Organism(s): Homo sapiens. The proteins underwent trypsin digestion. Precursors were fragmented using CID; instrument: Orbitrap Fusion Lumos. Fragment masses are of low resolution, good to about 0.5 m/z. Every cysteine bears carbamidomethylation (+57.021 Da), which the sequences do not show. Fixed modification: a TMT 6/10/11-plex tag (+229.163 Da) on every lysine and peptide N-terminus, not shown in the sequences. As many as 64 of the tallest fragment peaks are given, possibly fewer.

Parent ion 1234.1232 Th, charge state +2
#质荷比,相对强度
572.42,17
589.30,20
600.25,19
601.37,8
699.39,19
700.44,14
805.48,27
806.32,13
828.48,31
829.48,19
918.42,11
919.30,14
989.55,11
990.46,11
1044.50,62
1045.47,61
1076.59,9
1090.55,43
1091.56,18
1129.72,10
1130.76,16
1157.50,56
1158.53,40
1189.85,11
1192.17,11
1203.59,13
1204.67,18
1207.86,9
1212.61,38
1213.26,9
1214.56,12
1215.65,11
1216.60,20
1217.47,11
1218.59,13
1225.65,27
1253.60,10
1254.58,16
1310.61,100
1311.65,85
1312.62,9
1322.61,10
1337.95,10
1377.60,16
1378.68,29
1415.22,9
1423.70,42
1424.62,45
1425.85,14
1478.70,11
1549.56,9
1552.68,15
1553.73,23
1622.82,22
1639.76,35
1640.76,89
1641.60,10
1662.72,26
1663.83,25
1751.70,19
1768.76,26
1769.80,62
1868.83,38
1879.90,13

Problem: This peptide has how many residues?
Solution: It contains 20 residues.

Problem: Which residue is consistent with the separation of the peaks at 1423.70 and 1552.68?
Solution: A difference of 128.98 is observed; it matches glutamate (E), residue mass 129.04.

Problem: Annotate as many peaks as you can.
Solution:
* 589.30 = y5
* 805.48 = y7 +SE
* 918.42 = y8 +L
* 989.55 = y9 +A
* 1090.55 = y10 +T
* 1253.60 = y11 +Y
* 1310.61 = y12 +G
* 1423.70 = y13 +I
* 1552.68 = y14 +E
* 1639.76 = y15 +S
* 1768.76 = y16 +E
* 600.25 = b3 +SPW
* 699.39 = b4 +V
* 828.48 = b5 +E
* 1044.50 = b7 +SE
* 1157.50 = b8 +I
* 1214.56 = b9 +G
* 1377.60 = b10 +Y
* 1478.70 = b11 +T
* 1662.72 = b13 +AL
* 572.42 = a3
* 601.37 = b3 isotope
* 806.32 = y7 isotope
* 829.48 = b5 isotope
* 1091.56 = y10 isotope
* 1158.53 = b8 isotope
* 1215.65 = b9 isotope
* 1311.65 = y12 isotope
* 1424.62 = y13 isotope
* 1663.83 = b13 isotope

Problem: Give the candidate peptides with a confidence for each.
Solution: SPWVESEIGYTALSETESPR
Posterior probability: 99%
Not ruled out: -

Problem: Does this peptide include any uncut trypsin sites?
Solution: No missed sites.

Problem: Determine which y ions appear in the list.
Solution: y5, y7, y8, y9, y10, y11, y12, y13, y14, y15 and y16.